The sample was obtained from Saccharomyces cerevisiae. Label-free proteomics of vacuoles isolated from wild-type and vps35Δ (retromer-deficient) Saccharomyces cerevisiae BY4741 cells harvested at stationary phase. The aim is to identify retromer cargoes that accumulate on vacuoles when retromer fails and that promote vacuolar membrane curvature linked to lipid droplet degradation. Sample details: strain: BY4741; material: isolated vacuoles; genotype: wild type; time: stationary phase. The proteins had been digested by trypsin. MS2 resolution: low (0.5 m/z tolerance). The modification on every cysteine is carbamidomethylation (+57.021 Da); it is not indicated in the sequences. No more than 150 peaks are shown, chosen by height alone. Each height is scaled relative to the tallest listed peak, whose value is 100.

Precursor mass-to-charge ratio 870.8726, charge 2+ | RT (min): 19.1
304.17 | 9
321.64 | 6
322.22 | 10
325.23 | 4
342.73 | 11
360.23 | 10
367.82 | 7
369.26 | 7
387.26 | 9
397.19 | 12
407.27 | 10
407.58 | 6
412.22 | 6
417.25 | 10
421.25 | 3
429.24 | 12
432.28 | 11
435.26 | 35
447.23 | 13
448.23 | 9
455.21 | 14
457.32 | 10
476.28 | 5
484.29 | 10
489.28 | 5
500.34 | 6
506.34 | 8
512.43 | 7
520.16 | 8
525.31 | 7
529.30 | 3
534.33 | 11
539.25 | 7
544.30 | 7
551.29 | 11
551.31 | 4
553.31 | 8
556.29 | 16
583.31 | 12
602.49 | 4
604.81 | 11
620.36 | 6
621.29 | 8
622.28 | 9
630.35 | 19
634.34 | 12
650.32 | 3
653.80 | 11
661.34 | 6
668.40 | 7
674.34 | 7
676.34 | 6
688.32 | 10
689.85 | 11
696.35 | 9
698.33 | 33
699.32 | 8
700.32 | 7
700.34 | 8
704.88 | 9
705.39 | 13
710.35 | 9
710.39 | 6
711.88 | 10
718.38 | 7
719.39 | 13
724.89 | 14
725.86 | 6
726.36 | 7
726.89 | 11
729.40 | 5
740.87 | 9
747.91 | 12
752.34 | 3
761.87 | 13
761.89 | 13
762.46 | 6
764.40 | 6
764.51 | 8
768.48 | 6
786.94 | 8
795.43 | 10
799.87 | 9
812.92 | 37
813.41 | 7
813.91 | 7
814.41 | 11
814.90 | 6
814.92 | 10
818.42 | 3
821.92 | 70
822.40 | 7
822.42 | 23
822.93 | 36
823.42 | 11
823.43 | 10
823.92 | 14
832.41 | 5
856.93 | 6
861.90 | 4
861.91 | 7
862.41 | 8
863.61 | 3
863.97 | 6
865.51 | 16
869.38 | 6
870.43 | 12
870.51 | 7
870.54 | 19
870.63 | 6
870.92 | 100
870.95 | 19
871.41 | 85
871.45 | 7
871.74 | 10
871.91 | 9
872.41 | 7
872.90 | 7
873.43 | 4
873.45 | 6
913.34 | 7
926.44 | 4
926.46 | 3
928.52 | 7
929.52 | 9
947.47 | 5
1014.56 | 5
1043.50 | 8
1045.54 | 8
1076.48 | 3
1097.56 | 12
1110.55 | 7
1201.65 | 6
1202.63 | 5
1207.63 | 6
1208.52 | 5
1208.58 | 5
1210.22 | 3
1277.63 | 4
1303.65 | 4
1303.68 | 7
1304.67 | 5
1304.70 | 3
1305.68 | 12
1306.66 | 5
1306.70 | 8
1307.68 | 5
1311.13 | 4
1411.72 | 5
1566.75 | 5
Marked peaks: 583.31 (y(4)), 698.33 (y(5) +D), 926.44 (y(7) +DI), 435.26 (b(4)), 534.33 (b(5) +V), 1043.50 (b(9)), 1305.68 (b(11) +DM[+15.9949]), 1566.75 (b(13) +NF), 417.25 (b(4)-H2O), 832.41 (b(8)-H3PO4), 913.34 (b(8)-NH3), 407.27 (a(4)), 506.34 (a(5)), 1277.63 (a(11)), 304.17 (b(3)-H2O or y(2)-H2O), 322.22 (y(2) or b(3)), 821.92 (parent-H3PO4 2+), 861.91 (parent-H2O 2+), 699.32 (y(5) isotope)
Sequence: FSSIVS[+79.9663]NDIDM[+15.9949]NFR (85%)
Mods: phosphorylation on S6 and oxidation on M11
Elemental formula: C71H110N19O28PS
Backbone bonds with an ion: 7 of 13
Protein match: Vacuolar transporter chaperone complex subunit 2 (VTC2, P43585)
Observed mass: 1739.731 Da
Residues whose order the peaks leave open: F1-I4, S6-N7, D8-I9, N12-F13